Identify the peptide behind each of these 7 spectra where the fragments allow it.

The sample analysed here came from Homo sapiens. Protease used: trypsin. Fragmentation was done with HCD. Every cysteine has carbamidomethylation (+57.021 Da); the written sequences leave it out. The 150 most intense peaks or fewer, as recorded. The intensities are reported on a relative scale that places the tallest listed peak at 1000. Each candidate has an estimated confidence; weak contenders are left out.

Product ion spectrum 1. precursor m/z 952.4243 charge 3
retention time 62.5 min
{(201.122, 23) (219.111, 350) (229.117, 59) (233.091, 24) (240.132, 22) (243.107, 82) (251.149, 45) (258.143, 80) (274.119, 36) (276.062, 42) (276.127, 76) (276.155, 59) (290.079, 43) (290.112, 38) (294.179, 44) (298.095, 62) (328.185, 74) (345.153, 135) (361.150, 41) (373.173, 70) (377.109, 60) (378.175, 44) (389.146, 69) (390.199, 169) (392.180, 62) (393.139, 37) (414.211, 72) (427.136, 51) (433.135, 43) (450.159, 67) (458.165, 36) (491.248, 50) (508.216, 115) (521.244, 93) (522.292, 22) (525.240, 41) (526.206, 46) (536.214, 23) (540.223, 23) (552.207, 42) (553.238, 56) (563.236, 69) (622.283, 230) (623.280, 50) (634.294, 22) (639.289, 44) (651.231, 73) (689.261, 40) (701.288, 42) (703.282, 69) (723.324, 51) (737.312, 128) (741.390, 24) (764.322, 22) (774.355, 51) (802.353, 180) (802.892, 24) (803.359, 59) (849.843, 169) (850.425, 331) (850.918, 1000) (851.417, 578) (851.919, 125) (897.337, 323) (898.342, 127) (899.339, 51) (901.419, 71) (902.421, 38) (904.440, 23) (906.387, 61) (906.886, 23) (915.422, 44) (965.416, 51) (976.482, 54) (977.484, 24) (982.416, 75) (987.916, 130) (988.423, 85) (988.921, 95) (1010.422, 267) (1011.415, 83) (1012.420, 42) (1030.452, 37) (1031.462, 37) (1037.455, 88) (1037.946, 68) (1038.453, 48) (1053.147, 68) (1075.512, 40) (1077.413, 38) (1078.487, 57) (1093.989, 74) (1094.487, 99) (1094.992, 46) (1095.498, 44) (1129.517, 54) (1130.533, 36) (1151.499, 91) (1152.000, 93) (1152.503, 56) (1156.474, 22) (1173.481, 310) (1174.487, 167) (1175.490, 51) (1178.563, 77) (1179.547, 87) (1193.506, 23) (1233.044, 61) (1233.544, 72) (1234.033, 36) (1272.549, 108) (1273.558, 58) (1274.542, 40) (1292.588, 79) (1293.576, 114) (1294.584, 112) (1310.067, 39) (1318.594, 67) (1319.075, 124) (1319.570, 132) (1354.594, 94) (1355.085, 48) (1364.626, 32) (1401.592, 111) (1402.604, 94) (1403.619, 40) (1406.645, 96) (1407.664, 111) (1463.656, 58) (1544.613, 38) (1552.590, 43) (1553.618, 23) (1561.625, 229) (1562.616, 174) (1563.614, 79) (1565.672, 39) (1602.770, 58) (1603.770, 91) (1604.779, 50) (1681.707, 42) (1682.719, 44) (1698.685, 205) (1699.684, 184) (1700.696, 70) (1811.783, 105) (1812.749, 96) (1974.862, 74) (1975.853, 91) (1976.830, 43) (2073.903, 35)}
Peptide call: FAGNYDLVYLHCEVYLCDTMNEK with an M+1 precursor
Estimated confidence: 90%
Monoisotopic mass: 2853.2448 Da; Protein match: Uromodulin (UMOD, P07911)
Ion assignments: [(219.111, "b2"), (897.337, "y7"), (1173.481, "y9"), (1010.422, "y8"), (622.283, "y5"), (1561.625, "y12"), (1698.685, "y13"), (1699.684, "y13 iso1"), (1562.616, "y12 iso1"), (390.199, "y3"), (849.843, "y13++"), (1174.487, "y9 iso1"), (987.916, "y15++"), (737.312, "y6"), (898.342, "y7 iso1"), (1401.592, "y11"), (1272.549, "y10"), (1811.783, "y14"), (1094.487, "y17++ iso1"), (988.921, "y15++ iso2"), (1402.604, "y11 iso1"), (1354.594, "b22++"), (521.244, "y4"), (1152.000, "y18++ iso1"), (1975.853, "y15 iso1"), (1151.499, "y18++"), (1037.455, "y16++"), (988.423, "y15++ iso1"), (243.107, "int. AGN"), (258.143, "y2-H2O"), (1563.614, "y12 iso2"), (328.185, "int. DLV"), (1093.989, "y17++"), (1974.862, "y15"), (651.231, "b6-NH3"), (1233.544, "b20++ iso1"), (414.211, "int. YLH"), (1700.696, "y13 iso2"), (373.173, "y3-NH3"), (389.146, "int. CEV"), (450.159, "int. GNYD"), (1318.594, "y21++"), (392.180, "int. YDL"), (298.095, "int. HC"), (906.387, "y14++"), (1233.044, "b20++"), (377.109, "int. CDT"), (229.117, "int. DL"), (276.155, "y2"), (1273.558, "y10 iso1"), (1152.503, "y18++ iso2"), (553.238, "b5"), (1175.490, "y9 iso2"), (427.136, "int. HCE"), (899.339, "y7 iso2"), (491.248, "int. YDLV"), (1355.085, "b22++ iso1"), (1094.992, "y17++ iso2"), (526.206, "int. HCEV"), (251.149, "int. LH"), (1095.498, "y17++ iso3"), (290.079, "int. CE"), (701.288, "y11++"), (552.207, "int. CEVY"), (276.062, "int. CD"), (525.240, "a5"), (1403.619, "y11 iso2"), (1565.672, "b13-NH3"), (1310.067, "y21-NH3++"), (1544.613, "y12-NH3"), (393.139, "int. NYD"), (274.119, "int. LC"), (2073.903, "y16"), (906.886, "y14++ iso1"), (540.223, "int. LHCE"), (536.214, "b5-NH3"), (201.122, "int. DL-CO"), (1156.474, "y9-NH3"), (764.322, "b7-NH3")]

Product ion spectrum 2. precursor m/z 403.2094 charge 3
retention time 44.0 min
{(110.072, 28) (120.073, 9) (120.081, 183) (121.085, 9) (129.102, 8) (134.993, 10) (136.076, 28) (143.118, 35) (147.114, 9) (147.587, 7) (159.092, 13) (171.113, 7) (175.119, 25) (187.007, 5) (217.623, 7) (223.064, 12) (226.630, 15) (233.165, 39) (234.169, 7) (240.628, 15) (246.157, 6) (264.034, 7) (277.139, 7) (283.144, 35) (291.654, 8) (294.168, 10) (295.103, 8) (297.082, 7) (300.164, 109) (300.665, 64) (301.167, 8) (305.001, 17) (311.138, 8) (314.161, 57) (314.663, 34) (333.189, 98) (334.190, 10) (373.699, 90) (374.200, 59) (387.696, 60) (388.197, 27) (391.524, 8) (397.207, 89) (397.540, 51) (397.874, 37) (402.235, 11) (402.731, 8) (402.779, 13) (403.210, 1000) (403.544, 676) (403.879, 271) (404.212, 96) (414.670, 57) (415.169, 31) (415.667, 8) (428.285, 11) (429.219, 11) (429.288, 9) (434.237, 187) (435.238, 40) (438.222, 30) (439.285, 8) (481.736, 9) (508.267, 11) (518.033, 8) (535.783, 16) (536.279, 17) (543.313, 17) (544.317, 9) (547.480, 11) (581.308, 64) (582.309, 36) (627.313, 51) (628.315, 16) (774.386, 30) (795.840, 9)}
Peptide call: HRWFFTSAR
Estimated confidence: 99%
Monoisotopic mass: 1206.6047 Da; Protein match: Pre-rRNA-processing protein TSR1 homolog (TSR1, Q2NL82)
Ion assignments: [(403.210, "p+++"), (403.544, "p+++ iso1"), (403.879, "p+++ iso2"), (434.237, "y4"), (120.081, "immonium F"), (333.189, "y3"), (404.212, "p+++ iso3"), (397.207, "p-H2O+++"), (581.308, "y5"), (387.696, "b5++"), (314.161, "b4++"), (627.313, "b4"), (397.540, "p-H2O+++ iso1"), (435.238, "y4 iso1"), (397.874, "p-H2O+++ iso2"), (582.309, "y5 iso1"), (314.663, "b4++ iso1"), (774.386, "b5"), (438.222, "b6++"), (110.072, "immonium H"), (388.197, "b5++ iso1"), (175.119, "y1"), (535.783, "y8++"), (628.315, "b4 iso1"), (240.628, "b3++"), (159.092, "immonium W"), (429.219, "b6-H2O++"), (294.168, "b2"), (334.190, "y3 iso1"), (481.736, "b7++"), (121.085, "immonium F iso1"), (147.587, "b2++"), (217.623, "y4++"), (277.139, "b2-NH3"), (246.157, "y2")]

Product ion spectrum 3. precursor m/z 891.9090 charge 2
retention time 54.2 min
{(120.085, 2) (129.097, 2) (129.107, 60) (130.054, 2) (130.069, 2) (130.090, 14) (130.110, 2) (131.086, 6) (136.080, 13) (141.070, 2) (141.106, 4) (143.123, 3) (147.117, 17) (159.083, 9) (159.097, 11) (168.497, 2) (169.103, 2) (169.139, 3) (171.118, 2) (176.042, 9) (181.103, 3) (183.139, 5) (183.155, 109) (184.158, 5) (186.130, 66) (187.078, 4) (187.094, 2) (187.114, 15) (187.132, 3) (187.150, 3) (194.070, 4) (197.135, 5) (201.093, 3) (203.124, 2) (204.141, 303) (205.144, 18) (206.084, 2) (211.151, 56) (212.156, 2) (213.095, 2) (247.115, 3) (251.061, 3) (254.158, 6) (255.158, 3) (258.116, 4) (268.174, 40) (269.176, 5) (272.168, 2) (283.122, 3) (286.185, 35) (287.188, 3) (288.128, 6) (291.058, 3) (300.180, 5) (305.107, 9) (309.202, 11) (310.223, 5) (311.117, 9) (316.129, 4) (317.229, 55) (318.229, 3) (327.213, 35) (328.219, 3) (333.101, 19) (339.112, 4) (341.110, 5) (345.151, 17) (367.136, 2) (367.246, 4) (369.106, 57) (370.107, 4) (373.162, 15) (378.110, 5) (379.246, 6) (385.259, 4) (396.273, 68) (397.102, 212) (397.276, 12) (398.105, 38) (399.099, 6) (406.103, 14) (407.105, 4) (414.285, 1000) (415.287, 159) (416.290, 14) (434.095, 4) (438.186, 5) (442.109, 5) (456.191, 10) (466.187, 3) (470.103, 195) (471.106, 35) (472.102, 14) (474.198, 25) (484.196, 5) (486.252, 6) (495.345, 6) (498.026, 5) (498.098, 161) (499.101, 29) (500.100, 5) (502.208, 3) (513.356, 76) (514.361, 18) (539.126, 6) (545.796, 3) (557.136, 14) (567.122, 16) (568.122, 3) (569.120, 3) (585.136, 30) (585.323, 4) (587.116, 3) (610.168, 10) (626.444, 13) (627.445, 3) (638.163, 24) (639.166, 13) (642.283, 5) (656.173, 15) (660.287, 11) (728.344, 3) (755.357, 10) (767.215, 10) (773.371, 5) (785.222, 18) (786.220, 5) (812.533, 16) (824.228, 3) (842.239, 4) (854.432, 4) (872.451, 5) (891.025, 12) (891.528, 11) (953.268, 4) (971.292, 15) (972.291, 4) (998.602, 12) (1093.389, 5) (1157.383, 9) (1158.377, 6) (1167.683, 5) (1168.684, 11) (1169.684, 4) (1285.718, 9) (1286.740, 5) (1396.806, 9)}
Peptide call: [+43.0058]-MYCSAEGEWLVPIGK
Estimated confidence: 50%
Competing matches: MYCSAEGEWLVPIGK[+43.0058] - 5%; anything else - 45%
Ion assignments (best match): [(1157.383, "b9"), (1158.377, "b9 iso1")]

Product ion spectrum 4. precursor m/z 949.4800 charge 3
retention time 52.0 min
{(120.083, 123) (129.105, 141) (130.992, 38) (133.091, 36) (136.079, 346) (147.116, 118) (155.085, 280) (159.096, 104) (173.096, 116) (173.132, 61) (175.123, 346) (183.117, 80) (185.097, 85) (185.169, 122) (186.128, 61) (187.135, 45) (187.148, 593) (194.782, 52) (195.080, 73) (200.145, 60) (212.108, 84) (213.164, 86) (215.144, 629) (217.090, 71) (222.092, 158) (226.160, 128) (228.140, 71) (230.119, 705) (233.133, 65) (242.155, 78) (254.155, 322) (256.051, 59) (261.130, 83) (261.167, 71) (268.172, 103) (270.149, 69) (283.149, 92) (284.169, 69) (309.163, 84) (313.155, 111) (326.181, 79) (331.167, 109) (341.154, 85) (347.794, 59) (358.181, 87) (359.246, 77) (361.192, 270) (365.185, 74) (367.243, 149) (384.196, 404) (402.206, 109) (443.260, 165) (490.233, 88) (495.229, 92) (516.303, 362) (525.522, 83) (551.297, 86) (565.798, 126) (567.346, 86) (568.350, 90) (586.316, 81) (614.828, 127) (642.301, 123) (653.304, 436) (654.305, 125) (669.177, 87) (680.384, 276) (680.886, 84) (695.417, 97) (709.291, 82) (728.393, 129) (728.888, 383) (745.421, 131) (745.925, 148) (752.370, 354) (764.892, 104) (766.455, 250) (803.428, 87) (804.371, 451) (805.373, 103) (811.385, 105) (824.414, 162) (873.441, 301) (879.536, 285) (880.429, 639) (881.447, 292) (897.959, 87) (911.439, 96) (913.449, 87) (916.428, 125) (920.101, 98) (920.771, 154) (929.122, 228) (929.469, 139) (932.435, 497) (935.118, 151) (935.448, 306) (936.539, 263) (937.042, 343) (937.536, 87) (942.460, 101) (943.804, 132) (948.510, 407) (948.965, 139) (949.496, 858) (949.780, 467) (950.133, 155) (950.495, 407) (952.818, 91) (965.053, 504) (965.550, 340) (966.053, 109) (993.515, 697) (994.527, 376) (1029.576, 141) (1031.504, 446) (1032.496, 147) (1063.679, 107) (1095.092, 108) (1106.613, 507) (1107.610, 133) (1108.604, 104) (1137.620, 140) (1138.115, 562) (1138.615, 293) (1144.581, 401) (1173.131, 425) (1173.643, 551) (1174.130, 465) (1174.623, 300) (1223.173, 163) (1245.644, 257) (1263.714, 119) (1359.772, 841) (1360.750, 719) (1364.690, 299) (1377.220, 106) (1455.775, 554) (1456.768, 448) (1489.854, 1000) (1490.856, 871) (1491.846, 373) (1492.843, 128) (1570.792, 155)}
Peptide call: TQTAVASEEGPATLPEAEALLAQHAALR with an M+1 precursor
Estimated confidence: 90%
Monoisotopic mass: 2844.4618 Da; Protein match: Spectrin beta chain, non-erythrocytic 2 (SPTBN2, O15020)
Ion assignments: [(1489.854, "y14"), (1490.856, "y14 iso1"), (230.119, "b2"), (1138.115, "y22++ iso1"), (1173.643, "y23++ iso1"), (965.053, "y19++"), (1173.131, "y23++"), (384.196, "b4-H2O"), (175.123, "y1"), (937.042, "y18++ iso1"), (965.550, "y19++ iso1"), (1138.615, "y22++ iso2"), (879.536, "y8"), (936.539, "y18++"), (745.925, "y14++ iso1"), (1029.576, "y20++"), (1137.620, "y22++"), (745.421, "y14++"), (313.155, "b3-H2O"), (402.206, "b4"), (331.167, "b3"), (966.053, "y19++ iso2"), (568.350, "y5 iso1"), (937.536, "y18++ iso2"), (567.346, "y5"), (212.108, "b2-H2O"), (359.246, "y3")]

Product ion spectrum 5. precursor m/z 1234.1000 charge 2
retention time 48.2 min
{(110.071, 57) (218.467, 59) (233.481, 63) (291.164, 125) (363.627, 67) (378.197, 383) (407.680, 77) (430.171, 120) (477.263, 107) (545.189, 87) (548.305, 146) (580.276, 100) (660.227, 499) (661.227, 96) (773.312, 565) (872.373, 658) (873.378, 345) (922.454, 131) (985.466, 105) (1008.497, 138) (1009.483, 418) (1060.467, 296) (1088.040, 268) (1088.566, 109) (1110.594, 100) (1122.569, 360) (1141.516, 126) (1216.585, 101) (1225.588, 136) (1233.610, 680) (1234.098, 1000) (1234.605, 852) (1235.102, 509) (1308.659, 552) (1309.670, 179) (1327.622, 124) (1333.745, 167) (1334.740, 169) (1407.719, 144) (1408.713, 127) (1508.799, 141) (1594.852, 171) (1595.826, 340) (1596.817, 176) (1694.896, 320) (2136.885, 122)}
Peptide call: YEHDDIVSTVSVLSSGTQ[+0.9840]AVSGSK
Estimated confidence: 99%
Monoisotopic mass: 2466.1762 Da; Protein match: Methylosome protein WDR77 (WDR77, Q9BQA1)
Ion assignments: [(1234.098, "p++"), (1234.605, "p++ iso1"), (872.373, "b7"), (773.312, "b6"), (1308.659, "y14"), (1235.102, "p++ iso2"), (660.227, "b5"), (1009.483, "y11"), (378.197, "y4"), (1122.569, "y12"), (873.378, "b7 iso1"), (1595.826, "y17"), (1694.896, "y18"), (1060.467, "b9"), (1088.040, "y22++"), (1309.670, "y14 iso1"), (1596.817, "y17 iso1"), (548.305, "y6"), (1407.719, "y15"), (1508.799, "y16"), (1225.588, "p-NH3++"), (922.454, "y10"), (1408.713, "y15 iso1"), (1141.516, "b10-H2O"), (291.164, "y3"), (1327.622, "b12-H2O"), (430.171, "b3"), (477.263, "y5"), (661.227, "b5 iso1"), (545.189, "b4"), (110.071, "immonium H")]

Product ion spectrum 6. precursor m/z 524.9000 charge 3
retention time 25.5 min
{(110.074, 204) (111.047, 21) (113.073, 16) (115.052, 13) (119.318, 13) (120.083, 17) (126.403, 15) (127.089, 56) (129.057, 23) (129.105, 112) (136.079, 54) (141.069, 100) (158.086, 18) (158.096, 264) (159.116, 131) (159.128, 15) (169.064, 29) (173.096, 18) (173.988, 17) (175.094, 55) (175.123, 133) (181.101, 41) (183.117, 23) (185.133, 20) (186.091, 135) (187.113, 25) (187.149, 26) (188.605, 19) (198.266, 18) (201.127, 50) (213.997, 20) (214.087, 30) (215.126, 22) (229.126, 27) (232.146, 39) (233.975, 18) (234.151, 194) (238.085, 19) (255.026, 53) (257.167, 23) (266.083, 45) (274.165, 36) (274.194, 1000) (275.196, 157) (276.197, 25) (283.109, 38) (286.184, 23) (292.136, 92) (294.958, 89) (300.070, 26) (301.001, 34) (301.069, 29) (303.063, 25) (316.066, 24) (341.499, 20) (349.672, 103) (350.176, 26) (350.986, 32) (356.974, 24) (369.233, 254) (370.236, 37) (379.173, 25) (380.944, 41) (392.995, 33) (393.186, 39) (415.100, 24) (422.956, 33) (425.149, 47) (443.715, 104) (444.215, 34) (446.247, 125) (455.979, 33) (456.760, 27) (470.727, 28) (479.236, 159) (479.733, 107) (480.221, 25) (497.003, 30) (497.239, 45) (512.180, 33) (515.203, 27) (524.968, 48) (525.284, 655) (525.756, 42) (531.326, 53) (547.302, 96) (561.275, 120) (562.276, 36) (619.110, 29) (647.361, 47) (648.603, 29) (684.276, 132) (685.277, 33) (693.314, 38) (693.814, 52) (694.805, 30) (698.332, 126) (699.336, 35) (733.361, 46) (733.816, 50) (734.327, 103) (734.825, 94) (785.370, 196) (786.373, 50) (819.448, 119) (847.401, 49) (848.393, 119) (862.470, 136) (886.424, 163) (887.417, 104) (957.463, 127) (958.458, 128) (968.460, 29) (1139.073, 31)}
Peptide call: [+43.0058]-NANCLATSHDGDVR
Estimated confidence: 60%
Competing matches: anything else - 40%
Ion assignments: [(110.074, "immonium H"), (698.332, "y6"), (393.186, "y7++"), (699.336, "y6 iso1")]

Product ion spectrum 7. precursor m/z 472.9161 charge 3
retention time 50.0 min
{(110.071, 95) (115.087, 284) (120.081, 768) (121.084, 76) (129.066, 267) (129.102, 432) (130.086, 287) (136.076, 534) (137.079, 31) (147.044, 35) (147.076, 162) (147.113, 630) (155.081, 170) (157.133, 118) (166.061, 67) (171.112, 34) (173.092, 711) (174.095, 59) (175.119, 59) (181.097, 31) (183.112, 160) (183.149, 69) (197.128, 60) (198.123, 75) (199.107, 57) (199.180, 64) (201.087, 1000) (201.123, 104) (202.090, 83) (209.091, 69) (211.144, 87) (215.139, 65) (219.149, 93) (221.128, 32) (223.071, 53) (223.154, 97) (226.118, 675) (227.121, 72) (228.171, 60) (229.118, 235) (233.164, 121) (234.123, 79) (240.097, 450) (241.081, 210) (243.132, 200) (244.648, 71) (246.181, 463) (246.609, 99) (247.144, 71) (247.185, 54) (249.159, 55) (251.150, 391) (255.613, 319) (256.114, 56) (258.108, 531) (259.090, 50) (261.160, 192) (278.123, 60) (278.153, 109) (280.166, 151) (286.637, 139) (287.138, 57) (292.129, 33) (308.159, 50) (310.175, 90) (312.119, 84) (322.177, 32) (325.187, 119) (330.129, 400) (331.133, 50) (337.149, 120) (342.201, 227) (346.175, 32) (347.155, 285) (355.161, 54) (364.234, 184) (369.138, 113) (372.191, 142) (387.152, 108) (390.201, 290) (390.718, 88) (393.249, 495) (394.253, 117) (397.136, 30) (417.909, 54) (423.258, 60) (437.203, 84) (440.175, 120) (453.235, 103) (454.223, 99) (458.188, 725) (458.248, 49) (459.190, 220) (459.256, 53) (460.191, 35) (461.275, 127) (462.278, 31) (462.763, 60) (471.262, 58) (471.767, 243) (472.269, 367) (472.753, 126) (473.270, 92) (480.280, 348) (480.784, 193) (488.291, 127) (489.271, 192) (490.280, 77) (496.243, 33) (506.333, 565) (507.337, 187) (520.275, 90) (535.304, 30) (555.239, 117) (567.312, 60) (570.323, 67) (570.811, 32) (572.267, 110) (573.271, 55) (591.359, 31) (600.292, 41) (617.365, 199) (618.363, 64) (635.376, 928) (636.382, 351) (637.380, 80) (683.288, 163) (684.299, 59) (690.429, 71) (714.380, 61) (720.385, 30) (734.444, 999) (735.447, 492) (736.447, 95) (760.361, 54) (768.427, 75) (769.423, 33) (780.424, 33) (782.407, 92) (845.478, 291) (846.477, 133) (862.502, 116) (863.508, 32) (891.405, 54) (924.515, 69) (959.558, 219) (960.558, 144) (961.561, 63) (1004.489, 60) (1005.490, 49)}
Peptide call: AEEQPQVELFVK
Estimated confidence: 99%
Monoisotopic mass: 1415.7296 Da; Protein match: Chloride intracellular channel protein 1 (CLIC1, O00299)
Ion assignments: [(201.087, "b2"), (734.444, "y6"), (635.376, "y5"), (120.081, "immonium F"), (458.188, "b4"), (173.092, "a2"), (226.118, "int. QP"), (147.113, "y1"), (506.333, "y4"), (258.108, "int. EQ"), (393.249, "y3"), (735.447, "y6 iso1"), (246.181, "y2"), (240.097, "int. EQ-H2O"), (129.102, "y1-H2O"), (330.129, "b3"), (636.382, "y5 iso1"), (480.280, "y8++"), (845.478, "y7-NH3"), (390.201, "int. ELF"), (130.086, "y1-NH3"), (229.118, "int. VE"), (342.201, "int. VEL"), (459.190, "b4 iso1"), (959.558, "y8"), (241.081, "int. EE-H2O"), (243.132, "int. EL"), (617.365, "y5-H2O"), (480.784, "y8++ iso1"), (261.160, "int. LF"), (489.271, "int. VELF"), (507.337, "y4 iso1"), (960.558, "y8 iso1"), (372.191, "int. ELF-H2O"), (846.477, "y7-NH3 iso1"), (233.164, "int. LF-CO"), (337.149, "int. EQP-H2O"), (440.175, "b4-H2O"), (325.187, "int. PQV"), (555.239, "b5"), (394.253, "y3 iso1"), (862.502, "y7"), (369.138, "int. EEQ-H2O"), (387.152, "int. EEQ"), (201.123, "int. VE-CO"), (736.447, "y6 iso2"), (219.149, "int. FV-CO"), (312.119, "b3-H2O"), (202.090, "b2 iso1"), (637.380, "y5 iso2"), (121.084, "immonium F iso1"), (198.123, "int. QP-CO"), (227.121, "int. QP iso1"), (247.144, "int. FV"), (215.139, "int. EL-CO"), (618.363, "y5-H2O iso1"), (961.561, "y8 iso2"), (714.380, "int. PQVELF"), (228.171, "y2-H2O"), (197.128, "y3++"), (567.312, "int. PQVEL"), (174.095, "a2 iso1"), (355.161, "int. EQP"), (247.185, "y2 iso1"), (259.090, "int. EE"), (331.133, "b3 iso1"), (460.191, "b4 iso2"), (863.508, "y7 iso1"), (535.304, "y9-H2O++")]